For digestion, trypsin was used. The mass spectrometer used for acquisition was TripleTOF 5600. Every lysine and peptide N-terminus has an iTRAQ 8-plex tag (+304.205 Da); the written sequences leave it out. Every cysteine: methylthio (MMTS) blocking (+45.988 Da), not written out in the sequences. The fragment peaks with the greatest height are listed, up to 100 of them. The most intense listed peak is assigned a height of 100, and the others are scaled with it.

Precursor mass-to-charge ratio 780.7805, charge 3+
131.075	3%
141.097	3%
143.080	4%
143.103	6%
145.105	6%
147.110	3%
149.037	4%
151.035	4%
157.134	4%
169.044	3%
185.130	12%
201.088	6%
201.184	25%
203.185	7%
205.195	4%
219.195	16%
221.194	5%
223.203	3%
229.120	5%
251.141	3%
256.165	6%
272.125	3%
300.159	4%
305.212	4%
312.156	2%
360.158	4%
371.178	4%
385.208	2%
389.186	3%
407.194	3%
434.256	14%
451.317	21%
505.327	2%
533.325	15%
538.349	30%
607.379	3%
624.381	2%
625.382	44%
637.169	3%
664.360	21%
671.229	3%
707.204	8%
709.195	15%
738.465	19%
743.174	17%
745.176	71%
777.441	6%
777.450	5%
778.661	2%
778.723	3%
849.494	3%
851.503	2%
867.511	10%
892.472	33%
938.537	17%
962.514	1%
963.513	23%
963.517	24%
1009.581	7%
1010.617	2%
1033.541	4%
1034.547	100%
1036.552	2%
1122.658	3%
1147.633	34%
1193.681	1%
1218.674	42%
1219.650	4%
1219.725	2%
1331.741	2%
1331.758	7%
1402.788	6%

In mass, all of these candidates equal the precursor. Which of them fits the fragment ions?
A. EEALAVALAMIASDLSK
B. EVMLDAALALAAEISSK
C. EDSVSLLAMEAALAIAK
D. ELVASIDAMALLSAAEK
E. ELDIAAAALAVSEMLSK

The answer is B. Number of matched b and y ions: 3 for A, 19 for B, 2 for C, 2 for D and 3 for E.

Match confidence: 99%
Annotated peaks: 143.080 int AA, 157.134 int AL-28, 185.130 int AL, 201.088 int AE, 229.120 int LD, 256.165 int AAL, 272.125 int AAE, 305.212 tag ion, 360.158 int MLD, 385.208 int LAAE, 434.256 b1, 451.317 y1, 505.327 a2, 533.325 b2, 538.349 y2, 607.379 y3-18, 625.382 y3, 664.360 b3, 738.465 y4, 777.450 b4, 849.494 y5-18, 867.511 y5, 892.472 b5, 938.537 y6, 963.513 b6, 1009.581 y7, 1034.547 b7, 1122.658 y8, 1147.633 b8, 1218.674 b9, 1331.758 b10, 1402.788 b11